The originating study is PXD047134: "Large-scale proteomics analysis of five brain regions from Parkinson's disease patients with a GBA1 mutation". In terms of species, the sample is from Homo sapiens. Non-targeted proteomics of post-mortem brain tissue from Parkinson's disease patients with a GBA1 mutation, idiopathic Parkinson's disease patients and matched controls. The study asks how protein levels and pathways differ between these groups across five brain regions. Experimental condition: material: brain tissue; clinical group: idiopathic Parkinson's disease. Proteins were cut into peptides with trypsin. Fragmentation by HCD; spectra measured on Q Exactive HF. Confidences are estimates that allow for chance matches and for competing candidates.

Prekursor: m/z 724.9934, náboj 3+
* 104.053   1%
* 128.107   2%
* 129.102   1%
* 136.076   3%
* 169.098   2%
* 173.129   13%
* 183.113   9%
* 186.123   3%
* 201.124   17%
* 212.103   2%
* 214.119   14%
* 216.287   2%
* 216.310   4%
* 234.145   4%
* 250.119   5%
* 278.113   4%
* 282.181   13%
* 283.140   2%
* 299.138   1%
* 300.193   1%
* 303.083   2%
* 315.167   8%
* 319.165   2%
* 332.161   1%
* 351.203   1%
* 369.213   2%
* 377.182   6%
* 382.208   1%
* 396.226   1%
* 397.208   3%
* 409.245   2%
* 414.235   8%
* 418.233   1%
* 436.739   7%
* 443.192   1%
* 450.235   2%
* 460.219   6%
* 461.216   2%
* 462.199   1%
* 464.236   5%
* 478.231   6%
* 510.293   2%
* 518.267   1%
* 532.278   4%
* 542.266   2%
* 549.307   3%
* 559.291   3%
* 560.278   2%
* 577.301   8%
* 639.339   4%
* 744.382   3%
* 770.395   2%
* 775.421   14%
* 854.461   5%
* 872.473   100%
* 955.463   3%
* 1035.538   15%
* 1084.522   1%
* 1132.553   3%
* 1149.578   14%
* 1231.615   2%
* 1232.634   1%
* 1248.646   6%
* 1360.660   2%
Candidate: NPAVMMGAEGMEGGASGNLHSR [90%]
Chemical formula: C86H141N29O31S3 | Calculated monoisotopic mass: 2171.9510 Da | Matched intensity: 7% | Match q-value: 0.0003
Identified fragments: 104.053 is imm M, 212.103 is b2, 283.140 is b3, 377.182 is y7-NH3 2+, 382.208 is b4, 478.231 is y10 2+, 770.395 is y7, 955.463 is y10, 1084.522 is y11